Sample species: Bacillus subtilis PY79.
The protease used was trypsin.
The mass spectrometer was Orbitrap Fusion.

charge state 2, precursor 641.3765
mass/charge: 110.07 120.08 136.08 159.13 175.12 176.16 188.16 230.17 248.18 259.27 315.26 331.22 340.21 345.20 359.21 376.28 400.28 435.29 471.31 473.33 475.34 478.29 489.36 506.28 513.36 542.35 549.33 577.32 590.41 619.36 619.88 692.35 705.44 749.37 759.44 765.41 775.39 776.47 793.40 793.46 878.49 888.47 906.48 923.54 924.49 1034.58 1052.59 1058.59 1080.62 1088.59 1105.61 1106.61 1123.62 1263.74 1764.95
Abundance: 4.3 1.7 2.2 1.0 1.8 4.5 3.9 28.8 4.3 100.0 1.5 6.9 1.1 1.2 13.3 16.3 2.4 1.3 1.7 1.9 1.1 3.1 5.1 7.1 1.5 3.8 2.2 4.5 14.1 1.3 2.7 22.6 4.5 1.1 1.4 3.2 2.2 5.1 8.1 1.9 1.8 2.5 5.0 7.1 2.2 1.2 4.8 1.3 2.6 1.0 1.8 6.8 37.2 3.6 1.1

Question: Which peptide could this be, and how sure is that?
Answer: [TMT6plex]-EFADTLK[TMT6plex] [very strong]

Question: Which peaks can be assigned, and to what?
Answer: y1+ +K[TMT6plex] = 376.28, y2+ +L = 489.36, y3+ +T = 590.41, y4+ +D = 705.44, y5+ +A = 776.47, y6+ +F = 923.54, b1+ +[TMT6plex]-E = 359.21, b2+ +F = 506.28, b3+ +A = 577.32, b4+ +D = 692.35, b5+ +T = 793.40, b6+ +L = 906.48, b5-H2O+ = 775.39, b6-H2O+ = 888.47, a1+ = 331.22, a2+ = 478.29, a3+ = 549.33, a5+ = 765.41, a6+ = 878.49, immonium F = 120.08, intact tag = 230.17

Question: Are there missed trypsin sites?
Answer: Missed sites: 0.